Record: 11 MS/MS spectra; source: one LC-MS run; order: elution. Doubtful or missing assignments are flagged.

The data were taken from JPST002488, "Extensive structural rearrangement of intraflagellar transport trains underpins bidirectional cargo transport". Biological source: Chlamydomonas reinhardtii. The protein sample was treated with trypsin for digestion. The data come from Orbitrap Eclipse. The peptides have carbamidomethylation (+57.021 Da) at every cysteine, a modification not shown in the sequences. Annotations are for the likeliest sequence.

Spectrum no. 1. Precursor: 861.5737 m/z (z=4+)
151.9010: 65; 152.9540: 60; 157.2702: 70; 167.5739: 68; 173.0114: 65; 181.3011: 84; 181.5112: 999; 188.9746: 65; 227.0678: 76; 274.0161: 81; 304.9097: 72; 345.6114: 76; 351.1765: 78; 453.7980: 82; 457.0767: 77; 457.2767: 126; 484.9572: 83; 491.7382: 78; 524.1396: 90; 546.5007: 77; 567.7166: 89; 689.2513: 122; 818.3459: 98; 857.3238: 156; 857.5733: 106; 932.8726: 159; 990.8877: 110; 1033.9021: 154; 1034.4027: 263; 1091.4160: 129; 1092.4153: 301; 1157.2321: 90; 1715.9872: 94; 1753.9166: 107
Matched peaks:
- y5, 457.2767
- y17(2+), 932.8726
- y19(2+) +SD, 1033.9021
- y20(2+) +D, 1091.4160
- b13(2+), 689.2513
- p-17(4+), 857.3238
- p-17(4+) M+1, 857.5733
- y19(2+) M+1, 1034.4027
Peptide call: AAAKDDSDDDEEDSDDDDDDEDMEEAKPAAAK (60%)

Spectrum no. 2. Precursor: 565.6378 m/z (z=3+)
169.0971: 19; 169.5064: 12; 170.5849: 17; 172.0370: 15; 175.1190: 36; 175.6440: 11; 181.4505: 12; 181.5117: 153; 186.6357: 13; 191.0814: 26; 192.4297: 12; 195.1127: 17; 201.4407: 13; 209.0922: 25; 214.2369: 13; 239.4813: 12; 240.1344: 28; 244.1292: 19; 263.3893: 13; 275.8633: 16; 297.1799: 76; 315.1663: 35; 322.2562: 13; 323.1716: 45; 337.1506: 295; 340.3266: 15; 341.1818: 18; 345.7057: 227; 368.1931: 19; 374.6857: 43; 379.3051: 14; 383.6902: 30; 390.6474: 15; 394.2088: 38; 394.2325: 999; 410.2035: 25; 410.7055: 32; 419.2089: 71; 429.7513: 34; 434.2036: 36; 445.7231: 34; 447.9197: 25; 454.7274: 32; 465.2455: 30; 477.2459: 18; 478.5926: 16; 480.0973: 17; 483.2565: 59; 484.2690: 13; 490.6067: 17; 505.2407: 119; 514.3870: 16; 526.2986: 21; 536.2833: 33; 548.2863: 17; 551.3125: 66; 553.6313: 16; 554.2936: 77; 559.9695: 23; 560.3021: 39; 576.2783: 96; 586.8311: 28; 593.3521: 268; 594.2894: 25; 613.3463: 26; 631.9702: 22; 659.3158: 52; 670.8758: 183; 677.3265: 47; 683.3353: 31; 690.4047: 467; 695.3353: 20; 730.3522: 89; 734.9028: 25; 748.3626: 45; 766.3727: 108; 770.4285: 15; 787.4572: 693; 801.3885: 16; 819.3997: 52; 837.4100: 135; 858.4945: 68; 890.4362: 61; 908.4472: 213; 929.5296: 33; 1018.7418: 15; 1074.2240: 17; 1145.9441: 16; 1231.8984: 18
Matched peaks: -
Peptide call: none found

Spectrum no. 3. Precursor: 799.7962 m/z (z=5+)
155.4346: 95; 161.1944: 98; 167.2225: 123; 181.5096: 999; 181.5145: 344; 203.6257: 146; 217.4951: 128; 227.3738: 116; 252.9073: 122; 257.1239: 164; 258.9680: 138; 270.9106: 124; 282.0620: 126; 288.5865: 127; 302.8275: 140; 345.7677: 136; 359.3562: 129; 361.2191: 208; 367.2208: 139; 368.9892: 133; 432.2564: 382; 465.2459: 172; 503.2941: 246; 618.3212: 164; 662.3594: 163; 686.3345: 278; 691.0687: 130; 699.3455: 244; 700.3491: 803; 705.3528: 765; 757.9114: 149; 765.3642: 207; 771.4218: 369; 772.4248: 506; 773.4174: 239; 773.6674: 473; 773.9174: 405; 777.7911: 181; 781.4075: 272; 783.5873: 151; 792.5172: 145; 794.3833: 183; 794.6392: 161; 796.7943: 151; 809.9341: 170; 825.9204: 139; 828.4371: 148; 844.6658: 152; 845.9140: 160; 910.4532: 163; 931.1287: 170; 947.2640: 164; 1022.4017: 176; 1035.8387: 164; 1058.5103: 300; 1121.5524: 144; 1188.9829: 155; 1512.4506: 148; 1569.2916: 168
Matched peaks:
- y3 +SVR, 361.2191
- y4 +A, 432.2564
- y5 +A, 503.2941
- y6 +D, 618.3212
- y7 +S, 705.3528
- y18(2+), 910.4532
- b4, 465.2459
- b6 +YA, 699.3455
Peptide call: LHDVYAVGPAQQQQQQQQQQQQHPPGGVSVSDAASVR (60%)

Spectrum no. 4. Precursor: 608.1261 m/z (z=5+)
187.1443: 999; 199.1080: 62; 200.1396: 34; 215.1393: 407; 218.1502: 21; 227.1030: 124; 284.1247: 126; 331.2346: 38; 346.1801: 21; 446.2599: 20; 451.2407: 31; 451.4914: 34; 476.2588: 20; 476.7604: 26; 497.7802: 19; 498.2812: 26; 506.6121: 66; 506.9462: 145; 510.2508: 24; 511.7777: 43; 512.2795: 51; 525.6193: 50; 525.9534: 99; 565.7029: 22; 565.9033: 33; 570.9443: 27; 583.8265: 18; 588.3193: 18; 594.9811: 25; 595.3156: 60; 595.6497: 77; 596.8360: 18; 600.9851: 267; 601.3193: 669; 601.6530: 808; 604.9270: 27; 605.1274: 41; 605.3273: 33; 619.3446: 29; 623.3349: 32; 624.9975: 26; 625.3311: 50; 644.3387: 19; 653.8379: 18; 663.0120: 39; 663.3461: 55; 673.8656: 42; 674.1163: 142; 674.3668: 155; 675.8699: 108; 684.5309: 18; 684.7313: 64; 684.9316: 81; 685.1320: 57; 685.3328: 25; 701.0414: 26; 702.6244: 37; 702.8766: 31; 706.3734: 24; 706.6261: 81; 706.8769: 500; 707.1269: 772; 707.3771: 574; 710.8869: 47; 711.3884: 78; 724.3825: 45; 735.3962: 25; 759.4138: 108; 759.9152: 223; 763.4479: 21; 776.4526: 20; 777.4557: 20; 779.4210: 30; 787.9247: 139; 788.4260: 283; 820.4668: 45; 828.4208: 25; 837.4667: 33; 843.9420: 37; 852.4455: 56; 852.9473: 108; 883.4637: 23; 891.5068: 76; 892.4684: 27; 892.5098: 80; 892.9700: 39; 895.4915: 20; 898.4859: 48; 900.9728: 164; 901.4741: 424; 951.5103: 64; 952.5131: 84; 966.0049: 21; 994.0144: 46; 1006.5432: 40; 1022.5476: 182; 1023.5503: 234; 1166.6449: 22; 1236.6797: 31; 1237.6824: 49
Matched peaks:
- y2 +AK, 218.1502
- y3 +L, 331.2346
- y4 +D, 446.2599
- y7 +TTK, 776.4526
- y9 +TE, 1006.5432
- y14(2+), 710.8869
- y15(2+) +P, 759.4138
- y15(3+), 506.6121
- y16(2+) +G, 787.9247
- y16(3+), 525.6193
- y17(2+) +E, 852.4455
- y18(2+) +P, 900.9728
- y18(3+), 600.9851
- b2 +TL, 215.1393
- b3 +M, 346.1801
- b7, 724.3825
- b8 +L, 837.4667
- b13, 1236.6797
- y2-18, 200.1396
- b7-18, 706.3734
- a2, 187.1443
- internal PEG, 284.1247
- y14(2+) M+1, 711.3884
- y7 M+1, 777.4557
- y17(2+) M+1, 852.9473
Peptide call: TLMGAIHLTLGGAPEGPAGTGKTETTKDLAK (99%)

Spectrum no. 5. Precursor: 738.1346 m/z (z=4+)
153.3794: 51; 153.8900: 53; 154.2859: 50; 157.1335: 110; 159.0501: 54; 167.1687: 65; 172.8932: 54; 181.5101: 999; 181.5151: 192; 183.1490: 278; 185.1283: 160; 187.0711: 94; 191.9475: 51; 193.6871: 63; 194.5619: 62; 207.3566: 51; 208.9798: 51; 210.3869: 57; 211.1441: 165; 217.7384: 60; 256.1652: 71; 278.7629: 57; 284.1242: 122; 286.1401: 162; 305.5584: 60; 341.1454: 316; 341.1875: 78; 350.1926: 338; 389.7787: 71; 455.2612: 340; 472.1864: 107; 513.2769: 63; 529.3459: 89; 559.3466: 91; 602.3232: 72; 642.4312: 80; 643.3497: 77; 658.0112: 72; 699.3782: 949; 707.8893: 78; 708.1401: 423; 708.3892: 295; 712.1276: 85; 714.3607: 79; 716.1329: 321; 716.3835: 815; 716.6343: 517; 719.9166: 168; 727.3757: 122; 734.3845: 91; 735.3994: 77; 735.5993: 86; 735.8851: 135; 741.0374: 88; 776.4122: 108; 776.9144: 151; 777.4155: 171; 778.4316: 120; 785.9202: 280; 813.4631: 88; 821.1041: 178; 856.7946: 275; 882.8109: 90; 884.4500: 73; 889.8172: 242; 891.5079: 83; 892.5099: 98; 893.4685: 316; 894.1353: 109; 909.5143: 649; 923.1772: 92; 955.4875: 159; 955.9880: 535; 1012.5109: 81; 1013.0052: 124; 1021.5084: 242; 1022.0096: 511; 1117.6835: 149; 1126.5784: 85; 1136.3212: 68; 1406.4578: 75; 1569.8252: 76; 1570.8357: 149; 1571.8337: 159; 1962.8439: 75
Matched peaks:
- y6, 602.3232
- y7 +P, 699.3782
- y7(2+), 350.1926
- y9 +PL, 909.5143
- y9(2+), 455.2612
- b9(2+), 513.2769
- b14(2+), 735.8851
- b15 +V, 1569.8252
- b19(2+), 955.4875
- y7-18(2+), 341.1875
- y9-18, 891.5079
- b7-64, 708.3892
- b14-17(2+), 727.3757
- b15-18(2+), 776.4122
- internal PGE, 284.1242
- internal TPS, 286.1401
- internal PGEG, 341.1454
- internal PGEGM, 472.1864
- b15-18(2+) M+1, 776.9144
- b15-18(2+) M+2, 777.4155
Peptide call: VPISDIM[Oxidation]RPGSSLTVPGEGMPLPATPSAR (90%)

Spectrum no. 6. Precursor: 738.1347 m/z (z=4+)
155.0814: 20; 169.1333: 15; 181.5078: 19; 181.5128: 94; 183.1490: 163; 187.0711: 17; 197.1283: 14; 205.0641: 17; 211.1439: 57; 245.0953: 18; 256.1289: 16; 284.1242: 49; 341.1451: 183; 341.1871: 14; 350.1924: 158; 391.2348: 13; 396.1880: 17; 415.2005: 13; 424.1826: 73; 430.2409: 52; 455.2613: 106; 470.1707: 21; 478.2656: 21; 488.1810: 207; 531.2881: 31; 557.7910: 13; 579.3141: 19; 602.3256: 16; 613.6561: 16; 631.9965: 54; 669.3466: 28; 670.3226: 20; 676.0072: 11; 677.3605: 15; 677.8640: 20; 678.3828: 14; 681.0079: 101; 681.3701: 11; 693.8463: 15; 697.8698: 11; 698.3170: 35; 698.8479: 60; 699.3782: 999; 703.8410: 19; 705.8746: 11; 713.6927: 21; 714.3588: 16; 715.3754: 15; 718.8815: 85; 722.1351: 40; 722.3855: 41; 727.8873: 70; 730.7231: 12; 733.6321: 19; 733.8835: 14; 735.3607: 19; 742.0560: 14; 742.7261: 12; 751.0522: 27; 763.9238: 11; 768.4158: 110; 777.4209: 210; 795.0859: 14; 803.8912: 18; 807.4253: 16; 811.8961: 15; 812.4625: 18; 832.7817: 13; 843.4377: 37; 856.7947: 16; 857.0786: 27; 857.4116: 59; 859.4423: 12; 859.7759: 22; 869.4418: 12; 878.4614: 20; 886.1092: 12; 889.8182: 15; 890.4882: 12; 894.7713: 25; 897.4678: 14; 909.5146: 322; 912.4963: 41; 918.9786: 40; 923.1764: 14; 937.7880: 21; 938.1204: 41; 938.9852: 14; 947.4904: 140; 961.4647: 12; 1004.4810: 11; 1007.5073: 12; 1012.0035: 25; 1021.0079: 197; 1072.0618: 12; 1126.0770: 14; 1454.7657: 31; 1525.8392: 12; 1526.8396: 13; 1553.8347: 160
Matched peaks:
- y4, 430.2409
- y5 +T, 531.2881
- y6 +A, 602.3256
- y7 +P, 699.3782
- y7(2+), 350.1924
- y8 +L, 812.4625
- y9 +P, 909.5146
- y9(2+), 455.2613
- y14(2+), 698.8479
- b2 +VP, 197.1283
- b8, 912.4963
- b13(2+), 677.3605
- b14 +T, 1454.7657
- b14(2+), 727.8873
- b15 +V, 1553.8347
- b15(2+), 777.4209
- b18(2+) +PGE, 918.9786
- b19(2+) +G, 947.4904
- b20(2+) +M[Oxidation], 1021.0079
- b22(2+) +PL, 1126.0770
- y7-18, 681.3701
- y7-18(2+), 341.1871
- b14-18(2+), 718.8815
- b15-18(2+), 768.4158
- b19-17(2+), 938.9852
- b20-18(2+), 1012.0035
- a2, 169.1333
- a15, 1525.8392
- p-64(4+), 722.1351
- p-18(4+), 733.6321
- p-17(4+), 733.8835
- internal PG, 155.0814
- internal PI-28, 183.1490
- internal GE, 187.0711
- internal GM[Oxidation], 205.0641
- internal PI, 211.1439
- internal M[Oxidation]P, 245.0953
- internal PSA, 256.1289
- internal PGE, 284.1242
- internal PGEG, 341.1451
- internal GM[Oxidation]PL, 415.2005
- internal PGEGM[Oxidation], 488.1810
- b13(2+) M+1, 677.8640
- p-64(4+) M+1, 722.3855
- a15 M+1, 1526.8396
Peptide call: VPISDIMRPGSSLTVPGEGM[Oxidation]PLPATPSAR (90%)

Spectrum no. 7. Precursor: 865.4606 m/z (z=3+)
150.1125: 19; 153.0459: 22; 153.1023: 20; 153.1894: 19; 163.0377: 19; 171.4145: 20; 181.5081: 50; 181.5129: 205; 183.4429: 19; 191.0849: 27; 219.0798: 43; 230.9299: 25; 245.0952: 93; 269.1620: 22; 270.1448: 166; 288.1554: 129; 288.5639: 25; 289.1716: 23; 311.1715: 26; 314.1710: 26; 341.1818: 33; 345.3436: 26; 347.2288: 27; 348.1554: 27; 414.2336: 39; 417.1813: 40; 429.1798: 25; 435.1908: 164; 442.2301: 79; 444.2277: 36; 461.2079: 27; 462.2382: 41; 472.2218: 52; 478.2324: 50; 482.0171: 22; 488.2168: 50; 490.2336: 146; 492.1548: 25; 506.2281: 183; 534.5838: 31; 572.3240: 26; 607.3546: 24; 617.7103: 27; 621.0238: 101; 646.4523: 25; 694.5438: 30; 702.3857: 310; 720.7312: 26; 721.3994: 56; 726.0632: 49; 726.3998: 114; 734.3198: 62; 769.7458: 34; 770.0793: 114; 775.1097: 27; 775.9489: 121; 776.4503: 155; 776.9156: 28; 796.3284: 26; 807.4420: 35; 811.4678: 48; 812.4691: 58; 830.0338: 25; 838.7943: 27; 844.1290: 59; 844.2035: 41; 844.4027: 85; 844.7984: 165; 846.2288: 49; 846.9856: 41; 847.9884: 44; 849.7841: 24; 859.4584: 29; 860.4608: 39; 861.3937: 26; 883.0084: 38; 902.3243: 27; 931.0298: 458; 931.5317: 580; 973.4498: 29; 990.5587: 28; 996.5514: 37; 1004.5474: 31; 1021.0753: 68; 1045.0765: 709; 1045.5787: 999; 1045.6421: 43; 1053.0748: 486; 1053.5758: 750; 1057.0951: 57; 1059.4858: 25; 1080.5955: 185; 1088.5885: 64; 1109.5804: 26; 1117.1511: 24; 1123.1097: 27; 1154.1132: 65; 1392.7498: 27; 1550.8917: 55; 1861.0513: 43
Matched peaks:
- y3 +SLK, 347.2288
- y15, 1550.8917
- y15(2+), 775.9489
- y16(2+) +A, 811.4678
- y17(2+) +A, 846.9856
- y19 +PA, 1861.0513
- y19(2+), 931.0298
- y20(2+) +M, 996.5514
- y21(2+) +P, 1045.0765
- y22(2+) +A, 1080.5955
- y23(2+) +M[Oxidation], 1154.1132
- y23(3+), 769.7458
- y24(3+) +L, 807.4420
- b3 +SSL, 288.1554
- b4 +M[Oxidation], 435.1908
- b5 +A, 506.2281
- b7 +PM, 734.3198
- b10 +PAA, 973.4498
- b3-18, 270.1448
- b4-18, 417.1813
- b5-64, 442.2301
- b5-18, 488.2168
- a5, 478.2324
- p-64(3+), 844.1290
- p-18(3+), 859.4584
- internal PAAA, 311.1715
- y15(2+) M+1, 776.4503
- y19(2+) M+1, 931.5317
- y21(2+) M+1, 1045.5787
Peptide call: SSLM[Oxidation]APMPAAAPGVRPDVTTPIASLK (90%)

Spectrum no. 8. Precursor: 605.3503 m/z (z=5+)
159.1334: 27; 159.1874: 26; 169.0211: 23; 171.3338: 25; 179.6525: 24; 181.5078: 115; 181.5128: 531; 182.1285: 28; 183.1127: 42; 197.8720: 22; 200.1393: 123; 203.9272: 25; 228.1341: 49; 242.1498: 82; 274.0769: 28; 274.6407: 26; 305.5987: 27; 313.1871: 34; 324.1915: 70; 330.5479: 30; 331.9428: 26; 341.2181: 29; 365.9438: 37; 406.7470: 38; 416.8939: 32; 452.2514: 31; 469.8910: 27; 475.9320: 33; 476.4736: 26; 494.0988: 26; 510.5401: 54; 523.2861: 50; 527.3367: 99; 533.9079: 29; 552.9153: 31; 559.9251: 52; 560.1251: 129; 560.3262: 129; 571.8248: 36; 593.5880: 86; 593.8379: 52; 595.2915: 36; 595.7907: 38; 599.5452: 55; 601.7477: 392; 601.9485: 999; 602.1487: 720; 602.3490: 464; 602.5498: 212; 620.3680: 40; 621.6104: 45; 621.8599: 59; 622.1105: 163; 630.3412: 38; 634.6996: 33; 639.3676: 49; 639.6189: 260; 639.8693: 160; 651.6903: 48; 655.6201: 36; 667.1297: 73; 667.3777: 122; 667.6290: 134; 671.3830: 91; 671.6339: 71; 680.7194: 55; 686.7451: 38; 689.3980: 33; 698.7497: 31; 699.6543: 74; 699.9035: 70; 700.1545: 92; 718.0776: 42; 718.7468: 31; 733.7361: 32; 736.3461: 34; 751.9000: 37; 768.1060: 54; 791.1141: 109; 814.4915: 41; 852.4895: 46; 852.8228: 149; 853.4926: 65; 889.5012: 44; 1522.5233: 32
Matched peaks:
- y7(2+), 406.7470
- y9(2+) +IK, 527.3367
- y11(2+) +AD, 620.3680
- y17(3+), 634.6996
- y19(3+) +LH, 718.0776
- y25(5+), 559.9251
- b2 +QV, 228.1341
- b3 +L, 341.2181
- b3-17, 324.1915
- b4-17, 452.2514
- b5-17, 523.2861
- b8-18, 853.4926
- a2, 200.1393
- p-18(5+), 601.7477
- p-17(5+), 601.9485
- internal LQA, 313.1871
- y25(5+) M+1, 560.1251
- y25(5+) M+2, 560.3262
- p-17(5+) M+1, 602.1487
- p-17(5+) M+2, 602.3490
- p-17(5+) M+3, 602.5498
Peptide call: QVLQALAFLHANQVIHADIKPENILVK (60%)

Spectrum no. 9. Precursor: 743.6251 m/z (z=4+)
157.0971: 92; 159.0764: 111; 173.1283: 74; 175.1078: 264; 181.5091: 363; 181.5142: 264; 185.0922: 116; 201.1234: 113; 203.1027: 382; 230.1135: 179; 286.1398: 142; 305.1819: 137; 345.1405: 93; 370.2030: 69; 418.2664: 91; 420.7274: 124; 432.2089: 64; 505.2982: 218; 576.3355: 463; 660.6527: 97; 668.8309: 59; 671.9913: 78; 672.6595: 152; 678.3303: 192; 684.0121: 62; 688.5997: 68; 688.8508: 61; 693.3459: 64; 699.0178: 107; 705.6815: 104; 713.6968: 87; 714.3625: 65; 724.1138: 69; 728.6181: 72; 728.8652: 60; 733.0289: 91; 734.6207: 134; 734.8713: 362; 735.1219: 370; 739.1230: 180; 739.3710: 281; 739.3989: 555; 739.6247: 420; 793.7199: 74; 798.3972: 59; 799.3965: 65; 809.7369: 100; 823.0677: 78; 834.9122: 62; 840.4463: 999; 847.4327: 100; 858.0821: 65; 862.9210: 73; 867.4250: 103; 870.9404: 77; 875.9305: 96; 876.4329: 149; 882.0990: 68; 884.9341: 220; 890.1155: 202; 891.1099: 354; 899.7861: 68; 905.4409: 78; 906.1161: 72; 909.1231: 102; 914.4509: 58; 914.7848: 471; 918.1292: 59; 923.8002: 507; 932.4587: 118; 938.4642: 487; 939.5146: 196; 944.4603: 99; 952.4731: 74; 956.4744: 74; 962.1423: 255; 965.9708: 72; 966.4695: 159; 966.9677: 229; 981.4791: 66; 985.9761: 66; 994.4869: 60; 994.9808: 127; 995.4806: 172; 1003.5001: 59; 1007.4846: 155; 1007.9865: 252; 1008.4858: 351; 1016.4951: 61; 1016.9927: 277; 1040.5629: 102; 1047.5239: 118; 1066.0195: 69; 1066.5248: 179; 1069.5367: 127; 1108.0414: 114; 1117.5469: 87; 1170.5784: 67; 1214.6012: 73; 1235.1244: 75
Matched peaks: -
Peptide call: not identified

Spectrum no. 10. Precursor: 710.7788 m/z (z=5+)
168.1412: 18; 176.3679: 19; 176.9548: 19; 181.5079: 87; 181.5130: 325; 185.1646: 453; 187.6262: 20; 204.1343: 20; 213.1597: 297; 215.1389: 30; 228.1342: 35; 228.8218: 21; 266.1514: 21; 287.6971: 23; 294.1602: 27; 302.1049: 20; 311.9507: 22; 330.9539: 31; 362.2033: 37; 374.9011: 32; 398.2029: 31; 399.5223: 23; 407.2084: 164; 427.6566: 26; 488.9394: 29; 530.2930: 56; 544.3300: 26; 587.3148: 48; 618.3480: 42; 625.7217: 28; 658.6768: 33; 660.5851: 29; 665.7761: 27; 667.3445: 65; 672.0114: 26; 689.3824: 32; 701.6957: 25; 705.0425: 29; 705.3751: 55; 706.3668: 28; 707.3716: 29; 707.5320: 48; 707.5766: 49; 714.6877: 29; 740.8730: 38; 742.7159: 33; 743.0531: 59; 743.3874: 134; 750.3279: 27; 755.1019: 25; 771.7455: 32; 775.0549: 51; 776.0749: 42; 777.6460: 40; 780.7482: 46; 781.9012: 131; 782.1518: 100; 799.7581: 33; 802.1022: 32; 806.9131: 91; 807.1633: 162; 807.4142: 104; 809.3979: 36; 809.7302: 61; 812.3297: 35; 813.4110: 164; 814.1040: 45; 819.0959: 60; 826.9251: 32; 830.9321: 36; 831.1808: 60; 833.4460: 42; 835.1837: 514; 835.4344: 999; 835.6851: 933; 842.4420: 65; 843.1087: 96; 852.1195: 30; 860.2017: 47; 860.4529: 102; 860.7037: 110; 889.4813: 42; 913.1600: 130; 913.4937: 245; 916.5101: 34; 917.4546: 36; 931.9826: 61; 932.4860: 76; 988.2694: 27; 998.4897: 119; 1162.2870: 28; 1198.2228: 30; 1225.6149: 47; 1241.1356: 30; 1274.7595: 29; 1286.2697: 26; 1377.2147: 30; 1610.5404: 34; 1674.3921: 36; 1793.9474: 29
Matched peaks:
- y2 +GK, 204.1343
- y4 +GT, 362.2033
- y6 +PA, 530.2930
- y7 +G, 587.3148
- y7(2+), 294.1602
- y9 +PE, 813.4110
- y9(2+), 407.2084
- y12 +GGA, 998.4897
- y14 +NL, 1225.6149
- b2 +LV, 213.1597
- b24(3+), 889.4813
- b25(3+) +A, 913.1600
- y9-18(2+), 398.2029
- a2, 185.1646
- p-17(5+), 707.3716
- internal LGG, 228.1342
- p-17(5+) M+1, 707.5766
- b25(3+) M+1, 913.4937
Peptide call: LVITPLTDRCYRTLMGAIHLNLGGAPEGPAGTGK (45%); else LVITPLTDRCYRTLMGALHLNLGGAPEGPAGTGK (45%)
Leucine and isoleucine cannot be told apart here.

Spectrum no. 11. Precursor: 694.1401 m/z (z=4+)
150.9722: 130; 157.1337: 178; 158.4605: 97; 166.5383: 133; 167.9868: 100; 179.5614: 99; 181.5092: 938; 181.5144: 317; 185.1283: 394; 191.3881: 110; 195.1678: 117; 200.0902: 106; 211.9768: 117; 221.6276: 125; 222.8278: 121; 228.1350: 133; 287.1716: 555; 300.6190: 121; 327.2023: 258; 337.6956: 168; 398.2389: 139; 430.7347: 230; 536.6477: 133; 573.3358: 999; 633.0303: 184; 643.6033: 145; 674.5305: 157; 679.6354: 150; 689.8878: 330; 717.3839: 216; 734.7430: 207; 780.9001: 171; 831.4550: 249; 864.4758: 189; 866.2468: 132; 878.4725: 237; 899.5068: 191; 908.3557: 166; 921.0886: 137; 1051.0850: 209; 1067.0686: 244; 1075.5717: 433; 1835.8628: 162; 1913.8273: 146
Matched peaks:
- y5, 573.3358
- y5(2+), 287.1716
- y6(2+) +T, 337.6956
- y8 +GF, 878.4725
- y18(2+), 1075.5717
- y18(3+), 717.3839
- b2 +LA, 185.1283
- b4 +VN, 398.2389
- y8-18(2+), 430.7347
- y18-17(2+), 1067.0686
- a2, 157.1337
- p-17(4+), 689.8878
- internal NL, 228.1350
- internal VNL, 327.2023
Peptide call: LAVNLIPFPRLHFFMVGFTPLTSR (90%)